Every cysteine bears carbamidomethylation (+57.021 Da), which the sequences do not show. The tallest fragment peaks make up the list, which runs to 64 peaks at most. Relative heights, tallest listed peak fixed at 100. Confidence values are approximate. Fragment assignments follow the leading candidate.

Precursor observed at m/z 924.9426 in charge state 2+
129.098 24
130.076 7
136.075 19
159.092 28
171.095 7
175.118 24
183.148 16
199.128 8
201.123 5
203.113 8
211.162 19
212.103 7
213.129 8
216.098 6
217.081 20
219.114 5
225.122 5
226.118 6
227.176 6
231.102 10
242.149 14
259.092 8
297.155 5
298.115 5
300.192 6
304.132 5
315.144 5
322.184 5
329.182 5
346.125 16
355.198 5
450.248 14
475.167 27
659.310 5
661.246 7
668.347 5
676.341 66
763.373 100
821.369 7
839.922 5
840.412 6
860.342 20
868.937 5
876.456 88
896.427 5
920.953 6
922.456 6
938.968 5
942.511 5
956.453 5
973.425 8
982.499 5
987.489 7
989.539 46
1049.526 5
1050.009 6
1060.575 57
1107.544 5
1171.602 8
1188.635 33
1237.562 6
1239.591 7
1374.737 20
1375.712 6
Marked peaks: 159.092 is Imm-W, 175.118 is y1, 201.123 is internal-LS, 217.081 is b2, 227.176 is internal-IL, 259.092 is internal-EE, 315.144 is internal-WQ, 322.184 is y2, 346.125 is b3, 450.248 is y3, 475.167 is b4, 659.310 is y5-NH3, 661.246 is b5, 676.341 is y5, 763.373 is y6, 860.342 is b7, 876.456 is y7, 973.425 is b8, 989.539 is y8, 1060.575 is y9, 1171.602 is y10-NH3, 1188.635 is y10
Candidate: SEEEWQAILSPEQFR
Match confidence: firm
Modified residues: none
Chemical formula: C82H121N21O28
Matched intensity: 64%
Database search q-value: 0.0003
Neutral mass: 1847.871 Da

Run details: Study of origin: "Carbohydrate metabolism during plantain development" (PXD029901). Taxon: Musa AAB Group. Sample conditions: material: fruit pulp; extract: phenol extraction, ammonium acetate precipitation, tryptic digest. For digestion, trypsin was used. Data were collected on Q Exactive.